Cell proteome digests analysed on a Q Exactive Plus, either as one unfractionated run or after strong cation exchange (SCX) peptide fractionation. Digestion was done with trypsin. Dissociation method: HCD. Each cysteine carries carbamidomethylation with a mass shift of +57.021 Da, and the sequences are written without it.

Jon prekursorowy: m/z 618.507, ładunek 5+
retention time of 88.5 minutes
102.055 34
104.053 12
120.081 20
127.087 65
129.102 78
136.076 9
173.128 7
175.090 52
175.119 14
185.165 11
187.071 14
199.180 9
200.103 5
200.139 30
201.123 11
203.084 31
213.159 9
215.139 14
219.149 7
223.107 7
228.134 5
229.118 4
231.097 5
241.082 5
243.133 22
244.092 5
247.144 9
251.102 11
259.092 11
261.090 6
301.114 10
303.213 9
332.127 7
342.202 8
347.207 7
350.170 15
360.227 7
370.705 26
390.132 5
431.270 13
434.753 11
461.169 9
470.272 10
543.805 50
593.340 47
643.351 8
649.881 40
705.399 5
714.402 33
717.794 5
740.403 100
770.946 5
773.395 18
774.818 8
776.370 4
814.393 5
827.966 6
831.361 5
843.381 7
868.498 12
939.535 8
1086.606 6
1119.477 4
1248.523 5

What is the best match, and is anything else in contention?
{"AMEEMNGKDLEGENIEIVFAKPPDQKR": "99%"}

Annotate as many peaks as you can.
102.06 immonium E; 104.05 immonium M; 120.08 immonium F; 175.09 a2+; 175.12 y1+; 185.17 internal IV-CO; 187.07 internal EG; 200.14 internal AK; 201.12 internal DL-CO; 203.08 b2+; 213.16 internal IV; 215.14 internal LE-CO; 219.15 internal VF-CO; 228.13 internal NI; 229.12 internal DL; 231.10 internal EE-CO; 241.08 internal EE-H2O; 243.13 internal LE; 244.09 internal EN; 247.14 internal VF; 259.09 internal EE; 261.09 internal ME; 301.11 internal GEN; 303.21 y2+; 332.13 b3+; 342.20 internal EIV; 347.21 internal FAK; 360.23 internal IVF; 370.71 y6++; 390.13 internal MEE; 431.27 y3+; 434.75 y7++; 461.17 b4+; 470.27 y8++; 543.81 y9++; 593.34 y10++; 643.35 y5+; 649.88 y11++; 705.40 y12-H2O++; 714.40 y12++; 717.79 b13++; 740.40 y6+; 770.95 y13++; 774.82 b14++; 827.97 y14++; 831.36 b15++; 868.50 y7+; 939.54 y8+; 1086.61 y9+; 1119.48 b10+; 1248.52 b11+

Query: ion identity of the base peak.
The signal at m/z 740.403 corresponds to y6+, namely the last 6 residues (PPDQKR), charge 1+.

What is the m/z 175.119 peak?
The ion observed at m/z 175.119 is y1+. It represents the last residue (R), charge 1+.